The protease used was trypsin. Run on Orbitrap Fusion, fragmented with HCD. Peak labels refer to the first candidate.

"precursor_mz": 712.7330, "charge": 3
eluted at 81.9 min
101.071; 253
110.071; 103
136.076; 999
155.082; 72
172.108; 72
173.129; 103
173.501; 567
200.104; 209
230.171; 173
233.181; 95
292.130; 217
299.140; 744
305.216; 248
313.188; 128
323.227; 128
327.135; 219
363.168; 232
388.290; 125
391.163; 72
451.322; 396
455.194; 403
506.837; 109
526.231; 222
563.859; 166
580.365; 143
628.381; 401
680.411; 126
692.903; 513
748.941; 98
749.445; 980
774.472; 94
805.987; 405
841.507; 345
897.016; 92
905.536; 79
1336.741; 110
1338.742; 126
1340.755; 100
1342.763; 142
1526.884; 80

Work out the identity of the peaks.
451.322 = y1, 580.365 = y2, 506.837 = y3^2+, 563.859 = y4^2+, 628.381 = y5^2+, 692.903 = y6^2+, 749.445 = y7^2+, 805.987 = y8^2+, 841.507 = y9^2+, 905.536 = y10^2+, 327.135 = b2, 455.194 = b3, 526.231 = b4, 897.016 = y10-17^2+, 299.140 = a2, 172.108 = int QA-28, 200.104 = int QA, 292.130 = int YQ, 313.188 = int QAI, 363.168 = int YQA, 101.071 = imm(Q), 136.076 = imm(Y), 305.216 = tag ion

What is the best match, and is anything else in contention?
1. YYQAILEENK(+304.21)EK(+304.21)	firm